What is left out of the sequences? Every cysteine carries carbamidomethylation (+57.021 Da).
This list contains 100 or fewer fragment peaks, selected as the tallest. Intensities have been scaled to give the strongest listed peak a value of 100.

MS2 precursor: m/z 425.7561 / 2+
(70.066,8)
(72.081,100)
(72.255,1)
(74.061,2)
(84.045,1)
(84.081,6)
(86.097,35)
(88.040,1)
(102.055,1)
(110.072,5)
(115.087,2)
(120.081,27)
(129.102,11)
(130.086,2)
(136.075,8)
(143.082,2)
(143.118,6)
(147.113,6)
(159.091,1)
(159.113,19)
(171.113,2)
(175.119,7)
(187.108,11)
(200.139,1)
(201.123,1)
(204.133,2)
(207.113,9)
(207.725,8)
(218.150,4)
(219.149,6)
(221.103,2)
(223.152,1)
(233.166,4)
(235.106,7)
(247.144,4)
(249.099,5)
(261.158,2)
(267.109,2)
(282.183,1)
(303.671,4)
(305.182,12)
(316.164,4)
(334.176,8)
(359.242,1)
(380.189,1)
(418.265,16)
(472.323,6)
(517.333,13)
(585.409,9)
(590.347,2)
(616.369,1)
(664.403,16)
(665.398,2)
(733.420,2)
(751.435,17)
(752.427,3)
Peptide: VSFVLSAK
Confidence: near certain
Modifications: none | Elemental formula: C40H67N9O11 | Monoisotopic mass: 849.4960 Da | Mass error: +1.9 ppm | Observed mass: 849.498 Da | Residues whose order the peaks leave open: none
Matched peaks: 72.081 is immonium V, 84.081 is immonium K-NH3, 86.097 is immonium L/I, 120.081 is immonium F, 129.102 is y1-H2O, 130.086 is y1-NH3, 147.113 is y1, 159.113 is a2, 187.108 is b2, 200.139 is y2-H2O, 201.123 is y2-NH3, 207.113 is internal SF-CO, 218.150 is y2, 219.149 is internal FV-CO, 235.106 is internal SF, 247.144 is internal FV, 305.182 is y3, 316.164 is b3-H2O, 334.176 is b3, 418.265 is y4, 517.333 is y5, 664.403 is y6, 733.420 is y7-H2O, 751.435 is y7

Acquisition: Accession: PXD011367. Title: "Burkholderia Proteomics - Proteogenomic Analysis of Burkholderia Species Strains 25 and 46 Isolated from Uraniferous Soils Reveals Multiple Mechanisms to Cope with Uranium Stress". The sample was obtained from Burkholderia sp. H5.7(2011). Conditions of this sample: strain: SRS-46; genome: SAMN08567954; material: cells; treatment: uranyl nitrate; dose: 1000 µM uranium; time: 1 day; medium: 4 M medium with 0.04% yeast extract. Enzyme used for proteolysis: trypsin. Mass spectrometer: Q Exactive.